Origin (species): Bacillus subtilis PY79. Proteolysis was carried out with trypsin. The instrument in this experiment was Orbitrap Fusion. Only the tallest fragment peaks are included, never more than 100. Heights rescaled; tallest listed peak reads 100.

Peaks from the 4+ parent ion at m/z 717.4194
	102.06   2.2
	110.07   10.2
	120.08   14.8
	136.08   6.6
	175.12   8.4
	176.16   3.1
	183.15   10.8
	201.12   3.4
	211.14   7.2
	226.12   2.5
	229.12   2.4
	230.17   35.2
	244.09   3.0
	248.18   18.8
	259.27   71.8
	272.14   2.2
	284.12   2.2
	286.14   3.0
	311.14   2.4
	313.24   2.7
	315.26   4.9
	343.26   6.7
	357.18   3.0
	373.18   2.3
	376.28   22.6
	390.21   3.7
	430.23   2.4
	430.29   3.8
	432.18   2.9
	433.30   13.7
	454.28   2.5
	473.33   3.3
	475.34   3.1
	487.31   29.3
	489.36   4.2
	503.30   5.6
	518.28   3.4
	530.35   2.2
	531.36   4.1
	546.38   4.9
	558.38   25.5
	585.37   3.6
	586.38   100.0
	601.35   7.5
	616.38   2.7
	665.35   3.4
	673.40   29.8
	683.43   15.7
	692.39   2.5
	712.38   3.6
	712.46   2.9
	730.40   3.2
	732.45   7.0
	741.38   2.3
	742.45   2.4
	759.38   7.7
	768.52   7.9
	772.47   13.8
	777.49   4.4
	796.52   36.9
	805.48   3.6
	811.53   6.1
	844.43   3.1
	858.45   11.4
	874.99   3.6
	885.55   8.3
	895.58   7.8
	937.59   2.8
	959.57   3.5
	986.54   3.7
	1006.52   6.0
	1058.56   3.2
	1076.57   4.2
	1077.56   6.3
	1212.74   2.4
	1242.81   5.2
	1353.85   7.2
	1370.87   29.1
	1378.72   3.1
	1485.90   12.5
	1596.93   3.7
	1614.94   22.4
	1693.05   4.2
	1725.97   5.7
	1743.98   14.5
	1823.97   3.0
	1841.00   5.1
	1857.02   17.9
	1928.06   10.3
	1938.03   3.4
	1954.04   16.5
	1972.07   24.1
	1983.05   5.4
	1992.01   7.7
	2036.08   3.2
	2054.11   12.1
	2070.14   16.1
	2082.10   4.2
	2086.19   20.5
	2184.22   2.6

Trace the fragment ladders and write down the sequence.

The precursor, m/z 717.4194 with charge state 4+, has neutral mass 2865.648 Da.

y ladder, starting at 19.018 for water plus a proton, read from the C-terminus:
y1 175.12: +156.10 = R
y3 390.21: +215.09 = a gap (could be N + T, or Q + S, in either order)
y4 503.30: +113.09 = L/I
y5 616.38: +113.08 = L/I
y6 673.40: +57.02 = G
y7 772.47: +99.07 = V
y8 885.55: +113.08 = L/I
y9 1242.81: +357.26 = K(+229.16)
y10 1370.87: +128.06 = Q
y11 1485.90: +115.03 = D
y12 1614.94: +129.04 = E
y13 1743.98: +129.04 = E
y15 1972.07: +228.09 = a gap (could be M + P, or N + N, in either order)
y17 2184.22: +212.15 = a gap (could be L/I + V, in either order)
Delta (MH+ - last y): 682.44 = an unread stretch

b ions, from the N-terminus, starting at a proton (1.007):
b1 343.26: +342.25 = L/I with the terminal +229.16
b2 430.29: +87.03 = S
b3 487.31: +57.02 = G
b4 586.38: +99.07 = V
b5 683.43: +97.05 = P
b6 796.52: +113.09 = L/I
b7 895.58: +99.06 = V

Sequence with mass gaps: [+229.1629]-LSGVPLV[228.09]EEDQK[+229.1629]LVGLL[215.09]R. Each L may be isoleucine.

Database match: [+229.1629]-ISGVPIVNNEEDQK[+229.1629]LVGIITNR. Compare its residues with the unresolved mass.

228.09: NN, 228.086 by calculation
215.09: TN, 215.091 by calculation
The peptide's calculated mass is 2865.633 Da.

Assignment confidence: 90%
Fragment matches: 102.06 is immonium E, 175.12 is y1, 183.15 is int. PI-CO, 211.14 is int. PI, 230.17 is cleaved tag, 244.09 is int. NE, 272.14 is y2-NH3, 315.26 is a1, 343.26 is b1, 373.18 is y3-NH3, 390.21 is y3, 430.29 is b2, 487.31 is b3, 503.30 is y4, 558.38 is a4, 586.38 is b4, 601.35 is int. DQK[+229.1629], 616.38 is y5, 673.40 is y6, 683.43 is b5, 730.40 is int. EDQK[+229.1629], 768.52 is a6, 772.47 is y7, 796.52 is b6, 885.55 is y8, 895.58 is b7, 986.54 is y15²⁺, 1242.81 is y9, 1353.85 is y10-NH3, 1370.87 is y10, 1485.90 is y11, 1596.93 is y12-H2O, 1614.94 is y12, 1725.97 is y13-H2O, 1743.98 is y13, 1841.00 is y14-NH3, 1972.07 is y15, 2054.11 is y16-NH3, 2184.22 is y17